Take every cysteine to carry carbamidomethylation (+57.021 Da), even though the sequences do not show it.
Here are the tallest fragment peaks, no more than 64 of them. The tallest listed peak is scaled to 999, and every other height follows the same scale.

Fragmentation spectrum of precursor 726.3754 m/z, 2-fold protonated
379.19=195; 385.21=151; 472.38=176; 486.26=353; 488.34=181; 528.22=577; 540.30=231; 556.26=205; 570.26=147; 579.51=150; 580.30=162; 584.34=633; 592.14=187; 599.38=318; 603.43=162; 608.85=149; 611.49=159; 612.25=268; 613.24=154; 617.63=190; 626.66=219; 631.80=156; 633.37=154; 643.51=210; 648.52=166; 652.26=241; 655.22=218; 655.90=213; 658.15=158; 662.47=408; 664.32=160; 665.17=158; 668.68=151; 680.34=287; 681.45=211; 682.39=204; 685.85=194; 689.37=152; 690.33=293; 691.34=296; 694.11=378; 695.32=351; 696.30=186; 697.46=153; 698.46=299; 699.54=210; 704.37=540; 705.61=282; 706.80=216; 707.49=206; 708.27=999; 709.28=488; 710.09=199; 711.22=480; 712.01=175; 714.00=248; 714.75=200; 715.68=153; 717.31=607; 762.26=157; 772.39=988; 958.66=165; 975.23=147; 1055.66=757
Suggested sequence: T[+27.9949]GPLPWPAGFQPR
Reliability: outside chance
Lower-ranked matches: [+27.9949]-TGPLPWPAGFQPR (outside chance)
The site of the modification is ambiguous.
Measured neutral mass: 1450.736 Da
Peak labels, assuming the first: 379.19 (b4-18), 528.22 (y9(2+)), 633.37 (y11(2+)), 680.34 (b6), 717.31 (precursor-18(2+)), 772.39 (y7), 958.66 (y8), 1055.66 (y9)

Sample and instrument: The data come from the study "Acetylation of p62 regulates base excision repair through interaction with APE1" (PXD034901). Derived from Homo sapiens. Enzyme used for proteolysis: trypsin. Fragment spectra were generated by CID and measured on LTQ Orbitrap Elite. Low-resolution MS/MS; allow 0.5 m/z on fragment masses.